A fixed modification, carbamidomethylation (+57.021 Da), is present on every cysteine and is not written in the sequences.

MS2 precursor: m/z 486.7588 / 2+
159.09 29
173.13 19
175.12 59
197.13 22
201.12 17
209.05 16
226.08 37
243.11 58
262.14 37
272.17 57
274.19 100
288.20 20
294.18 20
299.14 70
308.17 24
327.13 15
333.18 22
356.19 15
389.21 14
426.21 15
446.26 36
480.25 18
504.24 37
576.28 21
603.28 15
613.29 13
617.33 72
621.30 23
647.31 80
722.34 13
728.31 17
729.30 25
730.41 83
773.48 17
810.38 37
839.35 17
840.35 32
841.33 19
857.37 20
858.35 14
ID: NQLIDDVR
Certainty: 0.99
Chemical formula: C40H69N13O15
Calculated monoisotopic mass: 971.5036 Da
Mass error: -0.6 ppm
Cleavages seen: 6 of 7
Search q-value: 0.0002
Neutral mass: 971.503 Da
Annotation: 175.12 y(1); 274.19 y(2); 389.21 y(3); 504.24 y(4); 617.33 y(5); 730.41 y(6); 243.11 b(2); 356.19 b(3); 226.08 b(2)-NH3
Likely also present: YYAGWADK (2+), giving 262.14 y(2); 327.13 b(2); 333.18 y(3); 576.28 y(5); 647.31 y(6); 810.38 y(7)

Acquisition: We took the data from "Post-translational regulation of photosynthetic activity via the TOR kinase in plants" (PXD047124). Organism of origin: Nicotiana benthamiana. Conditions of this sample: material: leaf; treatment: biotin labelling; time: 30 min; extract: streptavidin enrichment of biotinylated proteins. Protein cleavage by trypsin. Instrument = Q Exactive; fragmentation = HCD.